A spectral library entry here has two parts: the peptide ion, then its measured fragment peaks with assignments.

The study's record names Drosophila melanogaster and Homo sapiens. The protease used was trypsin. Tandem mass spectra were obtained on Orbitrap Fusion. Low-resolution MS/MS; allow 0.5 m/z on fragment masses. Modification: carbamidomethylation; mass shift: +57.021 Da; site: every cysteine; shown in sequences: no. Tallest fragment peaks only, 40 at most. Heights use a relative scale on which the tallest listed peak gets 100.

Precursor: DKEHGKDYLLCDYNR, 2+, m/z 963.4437
• 175.14 → 22 y1
• 244.03 → 17 b2
• 452.10 → 34 y3
• 482.11 → 14 a4
• 510.05 → 27 b4
• 567.04 → 34 y4 or b5
• 617.99 → 12
• 695.21 → 21 b6
• 696.12 → 22
• 715.69 → 12
• 727.20 → 18 y5
• 768.56 → 22
• 771.93 → 12
• 777.42 → 100 y12^2+
• 778.11 → 19
• 779.05 → 18
• 797.71 → 14
• 825.25 → 13
• 833.39 → 26
• 837.22 → 15
• 840.18 → 14 y6
• 841.55 → 31
• 842.38 → 34 y13^2+
• 865.49 → 23
• 866.23 → 13
• 897.07 → 12
• 905.97 → 76 y14^2+
• 906.79 → 28
• 914.85 → 46
• 933.24 → 20
• 945.22 → 18
• 946.42 → 20
• 953.40 → 18 y7
• 954.87 → 89
• 955.81 → 35
• 958.54 → 12
• 966.13 → 15
• 1046.43 → 14
• 1116.34 → 29 y8
• 1117.39 → 29
Conf.: very high, 99%